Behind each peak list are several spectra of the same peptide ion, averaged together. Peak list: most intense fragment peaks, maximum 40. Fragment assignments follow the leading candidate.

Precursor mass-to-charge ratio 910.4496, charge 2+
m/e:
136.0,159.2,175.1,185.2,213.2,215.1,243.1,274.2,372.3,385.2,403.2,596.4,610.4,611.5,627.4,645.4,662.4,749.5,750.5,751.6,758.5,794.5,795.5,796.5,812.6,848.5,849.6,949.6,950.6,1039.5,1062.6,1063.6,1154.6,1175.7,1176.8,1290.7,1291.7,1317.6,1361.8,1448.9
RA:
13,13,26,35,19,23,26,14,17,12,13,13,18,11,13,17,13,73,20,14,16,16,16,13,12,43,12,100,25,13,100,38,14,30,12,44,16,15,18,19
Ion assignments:
m/z 175.1: y1
m/z 662.4: y5
m/z 749.5: y6
m/z 848.5: y7
m/z 949.6: y8
m/z 1062.6: y9
m/z 1175.7: y10
m/z 1290.7: y11
m/z 1361.8: y12
m/z 1448.9: y13
m/z 243.1: b2
m/z 372.3: b3
m/z 758.5: b7
m/z 627.4: b6-H2O
m/z 215.1: a2
m/z 645.4: b6 or y5-NH3
m/z 750.5: y6 isotope
m/z 849.6: y7 isotope
m/z 950.6: y8 isotope
m/z 1063.6: y9 isotope
m/z 1176.8: y10 isotope
m/z 1291.7: y11 isotope
Potential peptides:
1. LEESADILTVSTEQER | secure, 99%
Modified residues: none
Monoisotopic mass: 1818.8847 Da
Share of listed intensity explained: 72%
Bond coverage: 11 of 15
Stretches of unproven order: L1-E2, T12-E15

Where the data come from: Sample species: Zea mays. The technique used to fragment the peptides was HCD. Low-resolution MS/MS; allow 0.5 m/z on fragment masses.